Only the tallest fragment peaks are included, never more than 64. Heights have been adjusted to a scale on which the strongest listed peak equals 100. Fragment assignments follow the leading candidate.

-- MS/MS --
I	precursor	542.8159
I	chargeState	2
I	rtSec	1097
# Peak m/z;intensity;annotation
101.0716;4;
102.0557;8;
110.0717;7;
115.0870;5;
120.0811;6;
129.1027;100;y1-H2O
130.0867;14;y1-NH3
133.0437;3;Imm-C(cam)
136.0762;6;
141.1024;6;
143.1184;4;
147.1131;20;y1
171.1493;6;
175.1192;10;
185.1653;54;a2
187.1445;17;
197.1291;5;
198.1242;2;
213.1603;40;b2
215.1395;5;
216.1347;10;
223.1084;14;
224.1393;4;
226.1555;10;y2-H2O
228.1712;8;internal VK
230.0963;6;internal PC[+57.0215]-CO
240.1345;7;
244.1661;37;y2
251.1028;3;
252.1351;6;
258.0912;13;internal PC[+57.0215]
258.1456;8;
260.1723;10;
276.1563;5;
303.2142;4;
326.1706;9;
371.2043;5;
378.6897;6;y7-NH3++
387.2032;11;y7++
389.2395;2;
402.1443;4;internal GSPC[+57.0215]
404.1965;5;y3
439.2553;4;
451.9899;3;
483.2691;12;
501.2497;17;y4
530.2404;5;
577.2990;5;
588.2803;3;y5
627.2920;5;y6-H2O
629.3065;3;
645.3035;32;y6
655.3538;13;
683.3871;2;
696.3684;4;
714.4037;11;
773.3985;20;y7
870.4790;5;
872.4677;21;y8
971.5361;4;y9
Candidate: IVVKGSPC[+57.0215]PK (0.99)
Molecular formula: C48H85N13O13S | Precursor error: +5.7 ppm | Bonds covered: 9 of 9 | Order not fixed by the main ion series: none

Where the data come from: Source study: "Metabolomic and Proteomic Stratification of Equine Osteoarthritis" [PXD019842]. Species sampled: Equus caballus. Conditions of this sample: material: synovial fluid; extract: native (no depletion). Digestion enzyme: trypsin. Mass spectrometer used: Q Exactive.